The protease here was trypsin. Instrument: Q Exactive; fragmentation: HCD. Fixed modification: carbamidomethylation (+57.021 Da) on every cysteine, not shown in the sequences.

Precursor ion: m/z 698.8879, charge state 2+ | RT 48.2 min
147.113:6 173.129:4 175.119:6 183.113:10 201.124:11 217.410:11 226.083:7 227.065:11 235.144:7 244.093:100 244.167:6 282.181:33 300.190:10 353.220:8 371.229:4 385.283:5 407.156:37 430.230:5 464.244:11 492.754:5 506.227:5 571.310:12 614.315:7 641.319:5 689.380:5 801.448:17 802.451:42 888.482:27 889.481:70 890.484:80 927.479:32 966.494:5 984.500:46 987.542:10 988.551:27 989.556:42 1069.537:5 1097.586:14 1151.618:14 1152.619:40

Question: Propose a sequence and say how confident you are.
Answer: VTVLGPSATPETPK
Confidence: 0.99
Alternative assignments: nothing close

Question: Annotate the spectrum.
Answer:
mz,ion
147.113,y1
173.129,a2
183.113,b2-H2O
201.124,b2
244.167,y2
282.181,b3-H2O
300.190,b3
371.229,int TVLG
464.244,y9++
492.754,y10++
571.310,y5
927.479,y9
966.494,y10-H2O
984.500,y10
1097.586,y11